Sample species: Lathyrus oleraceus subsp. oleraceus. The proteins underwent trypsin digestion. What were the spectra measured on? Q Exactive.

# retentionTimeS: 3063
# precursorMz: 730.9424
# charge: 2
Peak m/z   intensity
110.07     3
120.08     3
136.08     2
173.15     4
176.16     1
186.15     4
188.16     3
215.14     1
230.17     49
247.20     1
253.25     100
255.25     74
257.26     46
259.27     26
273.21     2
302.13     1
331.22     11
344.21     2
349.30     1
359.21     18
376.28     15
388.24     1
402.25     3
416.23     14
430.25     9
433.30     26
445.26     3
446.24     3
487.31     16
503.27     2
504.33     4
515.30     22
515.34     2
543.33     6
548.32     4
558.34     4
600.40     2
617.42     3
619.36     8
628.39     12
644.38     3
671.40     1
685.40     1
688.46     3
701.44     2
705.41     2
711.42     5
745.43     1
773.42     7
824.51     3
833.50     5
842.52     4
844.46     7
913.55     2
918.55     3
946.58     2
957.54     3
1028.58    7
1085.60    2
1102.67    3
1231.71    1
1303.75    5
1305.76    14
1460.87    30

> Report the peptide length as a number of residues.
Residue count: 10.

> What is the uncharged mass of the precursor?
Neutral mass = 2 × (m/z − 1.00728) = 1459.870 Da.

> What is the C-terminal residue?
K, that is, lysine.

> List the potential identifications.
  [TMT6plex]-EGVITIADGK[TMT6plex]: almost certain, 99%

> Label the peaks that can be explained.
230.17 whole tag, 331.22 a(1), 359.21 b(1), 376.28 y(1), 388.24 a(2), 416.23 b(2), 433.30 y(2), 487.31 a(3), 515.30 b(3), 548.32 y(3), 619.36 y(4), 628.39 b(4), 711.42 b(5)-18, 824.51 b(6)-18, 833.50 y(6), 842.52 b(6), 913.55 b(7), 946.58 y(7), 1028.58 b(8), 1085.60 b(9), 1102.67 y(9), 1460.87 precursor

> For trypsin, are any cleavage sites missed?
It has none.

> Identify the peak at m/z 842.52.
That's b(6) at m/z 842.52, in other words the first 6 residues (EGVITI), charge 1+.

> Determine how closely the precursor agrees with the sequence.
We calculate m/z 730.9399, so the error is +3.5 ppm.